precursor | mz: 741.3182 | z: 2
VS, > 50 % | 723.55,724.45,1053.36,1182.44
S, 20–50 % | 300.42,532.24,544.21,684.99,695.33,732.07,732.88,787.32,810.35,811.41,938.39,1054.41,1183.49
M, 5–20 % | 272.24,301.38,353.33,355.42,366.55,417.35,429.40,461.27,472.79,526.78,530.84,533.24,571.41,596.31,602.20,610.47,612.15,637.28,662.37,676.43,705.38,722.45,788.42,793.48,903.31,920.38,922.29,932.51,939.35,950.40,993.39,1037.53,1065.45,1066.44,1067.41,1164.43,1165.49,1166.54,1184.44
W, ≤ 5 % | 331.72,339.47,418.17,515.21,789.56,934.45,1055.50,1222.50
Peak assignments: 272.24: a2, 417.35: y3, 418.17: y3 iso1, 429.40: b3, 515.21: y4-17, 532.24: y4, 533.24: y4 iso1, 544.21: b4, 684.99: y10^2+, 695.33: y5, 732.07: prec-18^2+, 787.32: b6, 788.42: b6 iso1, 810.35: y6, 811.41: y6 iso1, 920.38: y7-18, 932.51: b7-18, 938.39: y7, 939.35: y7 iso1, 950.40: b7, 1053.36: y8, 1054.41: y8 iso1, 1065.45: b8, 1164.43: y9-18, 1165.49: y9-17, 1166.54: y9-17 iso1, 1182.44: y9, 1183.49: y9 iso1
Possible sequences:
- LWEDQDYDNQR (confident)
PTMs: none
Formula: C63H88N18O24
Monoisotopic mass: 1480.6219 Da
Share of listed intensity explained: 62%
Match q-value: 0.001
Neutral mass: 1480.622 Da
Residues whose order the peaks leave open: N9-R11

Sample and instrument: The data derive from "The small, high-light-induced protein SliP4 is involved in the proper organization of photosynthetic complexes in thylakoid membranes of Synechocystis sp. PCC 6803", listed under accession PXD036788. The sample analysed here came from Synechocystis sp. PCC 6803. The study characterises SliP4, a 37-amino-acid high-light-induced protein of Synechocystis sp. PCC 6803, and its association with photosystem I, photosystem II and NDH1 complexes. FLAG-tagged SliP4 and associated proteins were purified from wild-type, PSI-less and PSII-less backgrounds, separated by native and SDS gels, and gel bands or spots were identified by mass spectrometry. The protease here was trypsin. Instrument = LTQ Orbitrap Velos. Low-resolution MS/MS; allow 0.5 m/z on fragment masses.